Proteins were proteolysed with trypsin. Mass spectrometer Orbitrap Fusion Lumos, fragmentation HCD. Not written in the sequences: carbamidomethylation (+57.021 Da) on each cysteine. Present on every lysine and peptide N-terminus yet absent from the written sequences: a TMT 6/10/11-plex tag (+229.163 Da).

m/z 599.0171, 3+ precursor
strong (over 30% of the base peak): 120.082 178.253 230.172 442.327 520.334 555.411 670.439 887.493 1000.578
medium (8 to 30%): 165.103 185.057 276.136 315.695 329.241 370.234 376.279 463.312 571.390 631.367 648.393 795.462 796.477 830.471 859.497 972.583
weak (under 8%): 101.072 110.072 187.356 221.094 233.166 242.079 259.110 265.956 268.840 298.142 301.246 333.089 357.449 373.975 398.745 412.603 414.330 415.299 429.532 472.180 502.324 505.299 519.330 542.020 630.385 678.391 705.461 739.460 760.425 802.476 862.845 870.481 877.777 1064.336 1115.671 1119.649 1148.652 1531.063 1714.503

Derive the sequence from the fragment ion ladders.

Precursor m/z 599.0171, charge 3+, neutral mass 1794.029 Da.

Here is the y series, read from the C-terminus and starting from water plus a proton (19.018):
y1 376.279: +357.261 = K(+229.16)
y2 463.312: +87.033 = S
y3 520.334: +57.022 = G
y4 648.393: +128.059 = Q
y5 795.462: +147.069 = F
From the final y ion to the full peptide (MH+): 999.57 = a gap of unknown composition

Beginning at a proton (1.007), read the b ions from the N-terminus:
b1 329.241: +328.234 = V with the terminal +229.16
b2 442.327: +113.086 = L/I
b3 555.411: +113.084 = L/I
b4 670.439: +115.028 = D
b5 830.471: +160.032 = C(+57.02)
b6 887.493: +57.022 = G
b7 1000.578: +113.085 = L/I

The matched peptide is VLIDCGLFQGSK, calculated mass 1794.012 Da. The mass differences alone cannot distinguish L from I.

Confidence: 99%
What each peak is:
y1 +K	376.279
y2 +S	463.312
y3 +G	520.334
y4 +Q	648.393
y5 +F	795.462
b1 +V	329.241
b2 +L	442.327
b3 +I	555.411
b4 +D	670.439
b5 +C	830.471
b6 +G	887.493
b7 +L	1000.578
y3-H2O	502.324
y4-H2O	630.385
y4-NH3	631.367
y4-H2O++	315.695
a1	301.246
a2	414.330
a5	802.476
a6	859.497
a7	972.583
int(FQ)	276.136
int(DCG)	333.089
imm(Q)	101.072
imm(F)	120.082
tag ion	230.172